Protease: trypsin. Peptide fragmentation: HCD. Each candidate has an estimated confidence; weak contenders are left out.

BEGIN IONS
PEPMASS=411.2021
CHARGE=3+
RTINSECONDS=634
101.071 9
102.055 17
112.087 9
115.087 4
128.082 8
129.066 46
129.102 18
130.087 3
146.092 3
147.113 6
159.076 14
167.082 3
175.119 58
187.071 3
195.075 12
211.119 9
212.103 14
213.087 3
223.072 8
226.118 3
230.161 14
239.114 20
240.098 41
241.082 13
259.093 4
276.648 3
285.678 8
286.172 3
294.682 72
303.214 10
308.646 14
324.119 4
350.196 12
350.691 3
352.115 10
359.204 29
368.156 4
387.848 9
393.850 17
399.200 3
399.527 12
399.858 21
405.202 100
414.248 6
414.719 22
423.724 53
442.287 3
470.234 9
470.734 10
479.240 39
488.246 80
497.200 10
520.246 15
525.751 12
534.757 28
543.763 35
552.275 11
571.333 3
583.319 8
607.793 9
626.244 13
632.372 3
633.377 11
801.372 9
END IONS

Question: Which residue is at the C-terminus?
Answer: R, arginine.

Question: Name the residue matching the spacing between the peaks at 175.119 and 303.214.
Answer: With a residue mass of 128.095, lysine (K) matches the gap of 128.095.

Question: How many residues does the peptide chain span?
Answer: 9 residues long.

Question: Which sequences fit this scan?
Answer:
#1 QQEEEERKR (confidence 0.90)

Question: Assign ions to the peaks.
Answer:
* 101.071 = a1
* 102.055 = imm. E
* 112.087 = imm. R-NH3
* 175.119 = y1
* 230.161 = y3++
* 239.114 = b2-H2O
* 240.098 = b2-NH3
* 241.082 = internal EE-H2O
* 259.093 = internal EE
* 285.678 = y4-H2O++
* 286.172 = y4-NH3++
* 294.682 = y4++
* 303.214 = y2
* 350.196 = y5-H2O++
* 350.691 = y5-NH3++
* 359.204 = y5++
* 368.156 = b3-H2O
* 405.202 = parent-H2O+++
* 414.248 = internal ERK
* 414.719 = y6-H2O++
* 423.724 = y6++
* 442.287 = y3-NH3
* 479.240 = y7-H2O++
* 488.246 = y7++
* 497.200 = b4-H2O
* 520.246 = b8-H2O++
* 543.763 = y8-NH3++
* 552.275 = y8++
* 571.333 = y4-NH3
* 626.244 = b5-H2O

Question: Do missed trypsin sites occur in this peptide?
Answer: Uncut after R7 and K8; total 2.

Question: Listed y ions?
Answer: y1, y2, y3, y4, y5, y6, y7 and y8.